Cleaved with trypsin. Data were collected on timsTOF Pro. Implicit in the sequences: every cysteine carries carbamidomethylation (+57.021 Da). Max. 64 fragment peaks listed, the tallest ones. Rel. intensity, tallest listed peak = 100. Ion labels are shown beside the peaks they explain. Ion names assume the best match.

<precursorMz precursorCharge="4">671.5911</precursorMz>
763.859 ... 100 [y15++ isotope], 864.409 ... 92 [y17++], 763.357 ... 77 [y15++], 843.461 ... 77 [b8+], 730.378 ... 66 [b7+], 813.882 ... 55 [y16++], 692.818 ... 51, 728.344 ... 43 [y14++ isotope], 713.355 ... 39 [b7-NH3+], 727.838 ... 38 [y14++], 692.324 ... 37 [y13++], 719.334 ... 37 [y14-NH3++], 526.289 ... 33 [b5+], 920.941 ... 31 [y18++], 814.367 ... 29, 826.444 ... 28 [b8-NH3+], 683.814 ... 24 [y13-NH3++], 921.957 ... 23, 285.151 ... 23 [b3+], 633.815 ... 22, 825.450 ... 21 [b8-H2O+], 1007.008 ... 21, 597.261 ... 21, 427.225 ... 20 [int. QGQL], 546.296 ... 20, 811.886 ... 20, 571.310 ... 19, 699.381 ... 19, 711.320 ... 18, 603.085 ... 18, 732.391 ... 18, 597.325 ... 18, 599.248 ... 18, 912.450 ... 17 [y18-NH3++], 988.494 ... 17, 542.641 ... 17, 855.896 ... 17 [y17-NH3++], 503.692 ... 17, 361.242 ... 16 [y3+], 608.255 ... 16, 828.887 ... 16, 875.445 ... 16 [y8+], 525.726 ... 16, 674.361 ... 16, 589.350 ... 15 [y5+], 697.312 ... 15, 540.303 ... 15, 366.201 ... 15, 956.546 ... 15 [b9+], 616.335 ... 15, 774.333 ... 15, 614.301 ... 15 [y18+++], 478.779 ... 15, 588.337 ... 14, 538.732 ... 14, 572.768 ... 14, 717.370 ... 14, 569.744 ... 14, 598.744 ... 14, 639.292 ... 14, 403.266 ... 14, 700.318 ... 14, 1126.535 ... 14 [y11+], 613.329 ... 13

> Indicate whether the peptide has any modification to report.
No reportable modification.

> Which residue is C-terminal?
That is lysine (K).

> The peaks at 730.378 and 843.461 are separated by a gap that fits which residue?
With a residue mass of 113.084, leucine or isoleucine (L/I) matches the gap of 113.083.

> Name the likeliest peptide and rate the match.
VQGQLFGILTTAAQEGGHNDGVETIK, 99%

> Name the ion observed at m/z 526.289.
Peak at m/z 526.289, assigned b5+: the first 5 residues (VQGQL), charge 1+.